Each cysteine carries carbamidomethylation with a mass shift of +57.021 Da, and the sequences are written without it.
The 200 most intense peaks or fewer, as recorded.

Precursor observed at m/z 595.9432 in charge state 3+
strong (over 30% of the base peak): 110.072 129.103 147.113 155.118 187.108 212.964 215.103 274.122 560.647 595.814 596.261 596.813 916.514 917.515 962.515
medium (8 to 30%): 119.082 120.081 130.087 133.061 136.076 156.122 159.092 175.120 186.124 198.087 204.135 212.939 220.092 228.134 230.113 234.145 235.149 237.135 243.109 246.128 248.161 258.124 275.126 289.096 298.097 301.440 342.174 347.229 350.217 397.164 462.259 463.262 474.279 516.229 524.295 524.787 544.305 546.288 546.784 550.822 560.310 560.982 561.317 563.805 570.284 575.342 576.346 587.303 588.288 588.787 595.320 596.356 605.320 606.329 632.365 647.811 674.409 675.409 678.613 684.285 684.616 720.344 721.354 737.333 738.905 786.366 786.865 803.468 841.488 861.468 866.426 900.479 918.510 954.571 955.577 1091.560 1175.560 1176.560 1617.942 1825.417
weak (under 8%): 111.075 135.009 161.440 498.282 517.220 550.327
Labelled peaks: 147.11 [y1], 474.28 [y4], 605.32 [y5], 720.34 [y6], 1175.56 [y10], 588.29 [y10^2], 786.37 [y13^2], 215.10 [b2], 129.10 [y1-H2O], 130.09 [y1-NH3], 647.81 [y11-H2O^2], 187.11 [a2], 397.16 [int(VCH)], 110.07 [H immonium], 159.09 [W immonium], 111.08 [H immonium M+1], 588.79 [y10^2 M+1], 721.35 [y6 M+1], 786.87 [y13^2 M+1], 1176.56 [y10 M+1]
Suggested sequence: DVVCHPTAWDMGNRK
Match confidence: 90%
Close rivals: none
Formula: C75H116N24O23S2 | Calculated mass: 1784.8087 Da | Precursor error: -0.5 ppm | Residues whose order the peaks leave open: D1-V2, V3-H5, P6-W9, G12-R14

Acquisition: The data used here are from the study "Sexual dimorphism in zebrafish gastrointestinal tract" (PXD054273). This sample is of Danio rerio origin. Sample details: material: gastrointestinal tract. For digestion, trypsin was used. The fragmentation method was HCD, and the measurements were made on Q Exactive HF.